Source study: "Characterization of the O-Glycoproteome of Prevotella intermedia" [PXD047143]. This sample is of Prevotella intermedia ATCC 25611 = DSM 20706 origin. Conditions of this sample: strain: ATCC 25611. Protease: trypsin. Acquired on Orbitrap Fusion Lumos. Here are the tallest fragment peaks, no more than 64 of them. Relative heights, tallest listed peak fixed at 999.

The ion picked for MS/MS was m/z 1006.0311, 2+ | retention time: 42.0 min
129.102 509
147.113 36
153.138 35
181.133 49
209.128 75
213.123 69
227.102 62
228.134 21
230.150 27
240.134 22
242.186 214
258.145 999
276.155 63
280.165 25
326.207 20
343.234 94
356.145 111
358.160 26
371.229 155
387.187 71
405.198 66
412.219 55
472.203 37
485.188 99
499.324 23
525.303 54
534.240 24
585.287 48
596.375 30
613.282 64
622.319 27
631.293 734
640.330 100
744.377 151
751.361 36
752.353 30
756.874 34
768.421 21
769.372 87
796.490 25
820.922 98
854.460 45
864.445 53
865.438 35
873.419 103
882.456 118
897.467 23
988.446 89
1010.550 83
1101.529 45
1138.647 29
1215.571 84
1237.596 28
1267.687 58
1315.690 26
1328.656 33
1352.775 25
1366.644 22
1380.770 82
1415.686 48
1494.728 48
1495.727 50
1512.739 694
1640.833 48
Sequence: SGLLKPSINLDELPEEEK, 99%
Modified residues: none; Formula: C88H147N21O32; Precursor mass error: -2.2 ppm; Share of listed intensity explained: 85%; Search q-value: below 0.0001
Explained peaks:
129.102 509 y1-H2O
147.113 36 y1
153.138 35 n/a
181.133 49 n/a
209.128 75 n/a
213.123 69 n/a
227.102 62 int PE
228.134 21 int IN
230.150 27 a3
240.134 22 b3-H2O
242.186 214 int LK
258.145 999 b3
276.155 63 y2
280.165 25 n/a
326.207 20 n/a
343.234 94 a4
356.145 111 int PEE
358.160 26 int LDE
371.229 155 b4
387.187 71 y3-H2O
405.198 66 y3
412.219 55 int PSIN
472.203 37 int NLDE
485.188 99 int PEEE
499.324 23 b5
525.303 54 int PSINL
534.240 24 y4
585.287 48 n/a
596.375 30 b6
613.282 64 y5-H2O
622.319 27 n/a
631.293 734 y5
640.330 100 int PSINLD
744.377 151 y6
751.361 36 n/a
752.353 30 n/a
756.874 34 y13^2
768.421 21 n/a
769.372 87 n/a
796.490 25 b8
820.922 98 y14^2
854.460 45 n/a
864.445 53 n/a
865.438 35 n/a
873.419 103 y7
882.456 118 n/a
897.467 23 n/a
988.446 89 y8
1010.550 83 n/a
1101.529 45 y9
1138.647 29 b11
1215.571 84 y10
1237.596 28 n/a
1267.687 58 b12
1315.690 26 n/a
1328.656 33 y11
1352.775 25 a13
1366.644 22 n/a
1380.770 82 b13
1415.686 48 y12
1494.728 48 y13-H2O
1495.727 50 y13-NH3
1512.739 694 y13
1640.833 48 y14